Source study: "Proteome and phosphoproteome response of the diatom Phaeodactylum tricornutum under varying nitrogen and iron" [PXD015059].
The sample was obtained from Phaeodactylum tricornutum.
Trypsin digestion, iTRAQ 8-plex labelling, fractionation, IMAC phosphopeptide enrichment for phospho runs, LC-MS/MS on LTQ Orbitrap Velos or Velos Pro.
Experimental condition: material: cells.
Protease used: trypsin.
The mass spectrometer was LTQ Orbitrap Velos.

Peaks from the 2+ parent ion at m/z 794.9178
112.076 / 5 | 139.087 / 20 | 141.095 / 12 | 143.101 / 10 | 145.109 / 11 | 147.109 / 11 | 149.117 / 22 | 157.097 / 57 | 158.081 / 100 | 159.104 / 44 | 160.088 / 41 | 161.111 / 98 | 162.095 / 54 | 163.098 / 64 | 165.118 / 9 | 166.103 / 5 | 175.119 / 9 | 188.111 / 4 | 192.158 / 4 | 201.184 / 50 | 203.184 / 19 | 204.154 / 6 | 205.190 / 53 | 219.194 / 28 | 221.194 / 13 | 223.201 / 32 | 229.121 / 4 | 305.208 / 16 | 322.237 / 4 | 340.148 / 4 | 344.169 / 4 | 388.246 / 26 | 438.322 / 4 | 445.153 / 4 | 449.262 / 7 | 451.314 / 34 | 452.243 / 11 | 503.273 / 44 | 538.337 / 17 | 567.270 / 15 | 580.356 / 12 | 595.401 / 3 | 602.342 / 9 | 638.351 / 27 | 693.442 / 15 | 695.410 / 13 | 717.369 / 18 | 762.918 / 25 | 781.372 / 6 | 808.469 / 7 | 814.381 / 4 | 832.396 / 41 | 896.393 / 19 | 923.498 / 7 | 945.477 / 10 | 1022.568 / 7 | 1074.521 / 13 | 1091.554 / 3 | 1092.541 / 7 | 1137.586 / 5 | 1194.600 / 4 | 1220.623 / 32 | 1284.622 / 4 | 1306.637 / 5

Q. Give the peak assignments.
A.
451.314: y1
580.356: y2
693.442: y3
808.469: y4
923.498: y5
1022.568: y6
1137.586: y7
452.243: b1
567.270: b2
781.372: b4
896.393: b5
503.273: y6-NH3 2+
602.342: b3-CH4SO
717.369: b4-CH4SO
832.396: b5-CH4SO
945.477: b6-CH4SO
1074.521: b7-CH4SO
638.351: a3
762.918: precursor-CH4SO 2+

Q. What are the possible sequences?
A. {"[iTRAQ8plex]-M[Oxidation]DVDDLEK[iTRAQ8plex]": "very high"}